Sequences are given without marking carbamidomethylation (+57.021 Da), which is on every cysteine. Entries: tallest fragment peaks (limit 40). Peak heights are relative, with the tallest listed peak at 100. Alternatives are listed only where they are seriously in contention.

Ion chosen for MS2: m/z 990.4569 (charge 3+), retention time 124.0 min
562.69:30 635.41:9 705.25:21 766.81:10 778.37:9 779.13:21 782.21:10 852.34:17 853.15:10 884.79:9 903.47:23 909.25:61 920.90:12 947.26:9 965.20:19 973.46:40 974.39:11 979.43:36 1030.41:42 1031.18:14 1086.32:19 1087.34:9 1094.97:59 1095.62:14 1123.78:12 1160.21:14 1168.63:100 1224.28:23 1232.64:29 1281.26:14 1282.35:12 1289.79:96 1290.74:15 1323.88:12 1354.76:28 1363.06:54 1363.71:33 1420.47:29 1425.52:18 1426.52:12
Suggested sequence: MNFNQFENQNFFNGNPSDTFK(+8.01)DLGK(+8.01)
ID confidence: 90%
PTMs: a heavy SILAC label on K21 and a heavy SILAC label on K25
Molecular formula: C119[13C]12H185N31[15N]4O42S
Monoisotopic mass: 2968.3421 Da
Precursor error: +2.3 ppm
Explained intensity: 31%
Bond coverage: 8 of 24
Order not fixed by the main ion series: M1-N2, F3-Q5, F12-K25
Interpreted peaks: 778.37 (y14++), 852.34 (y15++), 909.25 (y16++), 973.46 (y17++), 1030.41 (y18++), 1094.97 (y19++), 1363.06 (y23++), 635.41 (b5), 782.21 (b6), 1123.78 (y10 or b19++)

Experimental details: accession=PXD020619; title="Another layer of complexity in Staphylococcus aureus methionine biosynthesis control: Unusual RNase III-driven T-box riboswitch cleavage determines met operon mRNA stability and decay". Sample source (organism): Staphylococcus aureus subsp. aureus str. Newman. Proteins were proteolysed with trypsin. Peptides were fragmented with CID. MS2 resolution: low (0.5 m/z tolerance).